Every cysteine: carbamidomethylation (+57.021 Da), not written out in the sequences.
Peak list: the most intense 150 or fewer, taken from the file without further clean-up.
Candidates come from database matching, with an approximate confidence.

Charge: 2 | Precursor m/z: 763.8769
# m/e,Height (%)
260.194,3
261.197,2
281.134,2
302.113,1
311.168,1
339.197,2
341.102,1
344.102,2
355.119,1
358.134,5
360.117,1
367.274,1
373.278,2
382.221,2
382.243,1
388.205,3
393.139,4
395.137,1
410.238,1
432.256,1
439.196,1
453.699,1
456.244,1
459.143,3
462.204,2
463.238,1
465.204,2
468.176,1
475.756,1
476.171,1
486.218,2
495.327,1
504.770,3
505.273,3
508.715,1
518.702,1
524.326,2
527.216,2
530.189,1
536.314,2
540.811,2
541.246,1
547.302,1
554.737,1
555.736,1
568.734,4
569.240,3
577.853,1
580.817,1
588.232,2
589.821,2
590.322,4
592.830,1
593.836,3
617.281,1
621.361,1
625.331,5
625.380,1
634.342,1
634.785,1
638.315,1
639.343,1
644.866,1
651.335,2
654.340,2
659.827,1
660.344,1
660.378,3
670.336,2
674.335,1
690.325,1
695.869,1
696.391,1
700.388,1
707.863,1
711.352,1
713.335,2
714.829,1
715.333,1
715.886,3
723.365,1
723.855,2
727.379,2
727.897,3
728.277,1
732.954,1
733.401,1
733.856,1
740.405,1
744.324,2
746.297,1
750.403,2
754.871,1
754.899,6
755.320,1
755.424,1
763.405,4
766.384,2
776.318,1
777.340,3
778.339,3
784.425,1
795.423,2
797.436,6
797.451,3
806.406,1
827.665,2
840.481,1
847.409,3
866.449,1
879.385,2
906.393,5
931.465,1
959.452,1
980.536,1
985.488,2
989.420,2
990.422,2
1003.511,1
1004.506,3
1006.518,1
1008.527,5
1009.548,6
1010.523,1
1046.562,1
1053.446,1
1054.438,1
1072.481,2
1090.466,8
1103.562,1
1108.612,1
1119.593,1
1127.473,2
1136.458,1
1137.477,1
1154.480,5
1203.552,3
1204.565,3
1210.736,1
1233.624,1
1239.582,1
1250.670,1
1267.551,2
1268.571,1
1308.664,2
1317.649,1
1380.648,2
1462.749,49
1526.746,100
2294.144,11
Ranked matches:
1. YDNLRDEM(ox)TILK (0.90)
Mods: oxidation on M8 | Molecular formula: C65H107N17O23S | Monoisotopic mass: 1525.7446 Da | Precursor error: -3.5 ppm | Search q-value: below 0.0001 | Protein match: Unconventional myosin-Vb (MYO5B, A0A3Q1MKF2) | Species: Bos taurus | Precursor neutral mass: 1525.739 Da
Assignments: y2 (260.194) | y3 (373.278) | y5 (621.361) | y6 (750.403) | b3 (393.139) | b6 (777.340) | b7 (906.393) | b7^2+ (453.699) | b8^2+ (527.216) | b9 (1154.480) | b10 (1267.551) | b11 (1380.648) | y7-H2O (847.409) | y8-H2O (1003.511) | y8-NH3 (1004.506) | b8-NH3^2+ (518.702) | b9-H2O (1136.458) | b9-H2O^2+ (568.734) | b10-CH4SO (1203.552) | precursor-H2O^2+ (754.871) | precursor (1526.746) | b9-H2O^2+ M+1 (569.240) | b6 M+1 (778.339) | b10-CH4SO M+1 (1204.565)

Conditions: The analysed material came from Bos taurus. The sample: material: pool of 4 embryos; time: 4-6 cell stage. The peptides come from proteins digested with trypsin. Acquisition was done on timsTOF.